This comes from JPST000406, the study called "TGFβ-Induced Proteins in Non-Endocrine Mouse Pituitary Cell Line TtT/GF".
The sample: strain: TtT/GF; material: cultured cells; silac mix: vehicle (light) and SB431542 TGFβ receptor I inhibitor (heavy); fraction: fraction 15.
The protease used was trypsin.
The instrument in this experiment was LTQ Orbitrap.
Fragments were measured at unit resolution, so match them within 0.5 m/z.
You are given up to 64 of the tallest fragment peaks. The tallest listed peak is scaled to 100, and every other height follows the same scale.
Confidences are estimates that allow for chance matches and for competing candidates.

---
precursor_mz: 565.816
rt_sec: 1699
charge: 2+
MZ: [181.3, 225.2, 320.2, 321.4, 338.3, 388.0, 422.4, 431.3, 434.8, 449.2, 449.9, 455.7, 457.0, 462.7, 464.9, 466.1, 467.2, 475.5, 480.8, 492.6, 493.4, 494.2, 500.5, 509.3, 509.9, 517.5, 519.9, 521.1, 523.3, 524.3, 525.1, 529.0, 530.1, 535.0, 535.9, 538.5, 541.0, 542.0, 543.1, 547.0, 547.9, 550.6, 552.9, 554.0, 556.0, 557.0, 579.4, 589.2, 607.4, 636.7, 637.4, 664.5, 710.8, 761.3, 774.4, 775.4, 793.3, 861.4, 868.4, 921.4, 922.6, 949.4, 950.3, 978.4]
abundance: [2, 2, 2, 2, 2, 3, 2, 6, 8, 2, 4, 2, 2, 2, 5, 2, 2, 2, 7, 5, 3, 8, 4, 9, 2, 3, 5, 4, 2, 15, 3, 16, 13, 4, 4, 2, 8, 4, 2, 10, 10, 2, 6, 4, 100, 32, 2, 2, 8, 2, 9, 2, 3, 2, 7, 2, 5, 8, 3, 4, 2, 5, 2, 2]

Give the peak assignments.
338.3 = y3 +QGK[Label:13C(6)], 524.3 = y5 +GE, 637.4 = y6 +L, 774.4 = y7 +H, 861.4 = y8 +S, 431.3 = y8^2+, 509.3 = y10^2+ +GV, 494.2 = b5, 607.4 = b6 +L, 793.3 = b8 +GE, 921.4 = b9 +Q, 978.4 = b10 +G, 320.2 = y3-18, 579.4 = a6, 525.1 = y5 M+1

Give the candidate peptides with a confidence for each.
LGVSHLGEQGK[Label:13C(6)]
Assignment confidence: 0.99
Other contenders: n/a